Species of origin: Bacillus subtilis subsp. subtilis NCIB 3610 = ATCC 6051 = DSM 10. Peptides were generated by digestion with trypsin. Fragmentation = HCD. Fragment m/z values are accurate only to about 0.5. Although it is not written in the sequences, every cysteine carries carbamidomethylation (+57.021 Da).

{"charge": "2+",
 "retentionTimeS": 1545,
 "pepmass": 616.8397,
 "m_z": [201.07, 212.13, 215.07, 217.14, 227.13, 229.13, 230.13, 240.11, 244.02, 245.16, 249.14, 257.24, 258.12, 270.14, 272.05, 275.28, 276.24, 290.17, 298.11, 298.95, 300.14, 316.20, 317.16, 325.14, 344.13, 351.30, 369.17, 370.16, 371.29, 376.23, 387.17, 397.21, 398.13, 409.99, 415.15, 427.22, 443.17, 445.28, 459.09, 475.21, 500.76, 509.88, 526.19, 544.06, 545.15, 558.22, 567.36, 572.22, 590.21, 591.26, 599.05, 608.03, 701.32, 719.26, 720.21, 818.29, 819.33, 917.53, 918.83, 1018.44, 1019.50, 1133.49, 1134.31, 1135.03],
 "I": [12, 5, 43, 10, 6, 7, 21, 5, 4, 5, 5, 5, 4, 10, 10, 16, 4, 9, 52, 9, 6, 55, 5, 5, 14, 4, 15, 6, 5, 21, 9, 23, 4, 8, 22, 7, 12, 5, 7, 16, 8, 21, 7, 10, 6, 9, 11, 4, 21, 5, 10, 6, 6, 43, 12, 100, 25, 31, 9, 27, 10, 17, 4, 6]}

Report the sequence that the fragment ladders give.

The precursor ion at m/z 616.8397 carries charge 2+, so its neutral mass is 1231.665 Da.

y-ion ladder, read starting at the C-terminus, from H2O plus a proton (19.018):
y2 275.28: +256.26 = a mass that would fit K/Q + K/Q
y3 376.23: +100.95 = T
y4 475.21: +98.98 = V
y5 590.21: +115.00 = D
y6 719.26: +129.05 = E
y7 818.29: +99.03 = V
y8 917.53: +99.24 = V
y9 1018.44: +100.91 = T
y10 1133.49: +115.05 = D
Subtract the last y ion from the whole peptide (MH+): 99.18 = V

The b ladder begins at 1.007 (a proton) and is read from the N-terminus:
b2 215.07: +214.06 = a gap that fits D + V, or L/I + T (order open)
b3 316.20: +101.13 = T
b4 415.15: +98.95 = V

From these steps alone: VDTVVEDVT[gap 256.26].

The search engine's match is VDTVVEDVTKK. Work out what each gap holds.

256.26 Da is KK, whose residues add up to 256.190.
The peptide's calculated mass is 1231.666 Da.

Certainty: 0.99
Peak annotations:
275.28	y2
376.23	y3
475.21	y4
590.21	y5
719.26	y6
818.29	y7
917.53	y8
459.09	y8^2+
1018.44	y9
509.88	y9^2+
1133.49	y10
567.36	y10^2+
215.07	b2
316.20	b3
415.15	b4
257.24	y2-H2O
572.22	y5-H2O
701.32	y6-H2O
298.11	b3-H2O
397.21	b4-H2O
387.17	a4
398.13	b4-H2O isotope
591.26	y5 isotope
720.21	y6 isotope
819.33	y7 isotope
1019.50	y9 isotope
1134.31	y10 isotope